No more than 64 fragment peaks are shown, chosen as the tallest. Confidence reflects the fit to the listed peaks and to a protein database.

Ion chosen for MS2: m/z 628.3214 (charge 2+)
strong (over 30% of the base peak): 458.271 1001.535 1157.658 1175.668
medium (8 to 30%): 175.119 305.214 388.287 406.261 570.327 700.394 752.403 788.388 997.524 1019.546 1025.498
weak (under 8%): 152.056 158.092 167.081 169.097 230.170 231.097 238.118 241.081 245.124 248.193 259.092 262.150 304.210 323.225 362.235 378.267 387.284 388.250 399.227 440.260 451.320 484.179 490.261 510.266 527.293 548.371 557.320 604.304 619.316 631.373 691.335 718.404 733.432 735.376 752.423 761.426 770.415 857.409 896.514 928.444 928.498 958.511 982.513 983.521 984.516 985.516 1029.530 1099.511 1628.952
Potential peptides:
* [TMTpro]-TPQS[Phospho]PVSR 0.99
Modified residues: a TMTpro tag on the N-terminus and phosphorylation on S4; Calculated monoisotopic mass: 1254.6294 Da; Error: -0.9 ppm; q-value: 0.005; Source protein: FH1/FH2 domain-containing protein 1 (Fhod1, Q6P9Q4); Taxon: Mus musculus; Measured neutral mass: 1254.628 Da
Assignments: 175.119 -> y1; 262.150 -> y2; 458.271 -> y4; 406.261 -> b1; 631.373 -> b3; 158.092 -> y1-NH3; 245.124 -> y2-NH3; 440.260 -> y4-H2O; 527.293 -> y5-H3PO4; 752.403 -> y7-H3PO4; 700.394 -> b4-H3PO4; 896.514 -> b6-H3PO4; 378.267 -> a1; 619.316 -> precursor-H2O++; 305.214 -> intact tag

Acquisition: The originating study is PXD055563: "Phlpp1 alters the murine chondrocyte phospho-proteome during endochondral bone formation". This one is from Mus musculus. Experimental condition: material: chondrocytes; extract: phosphopeptide enriched (Fe-NTA); fraction: 12. Digestion protease: trypsin. The instrument in this experiment was Orbitrap Fusion Lumos.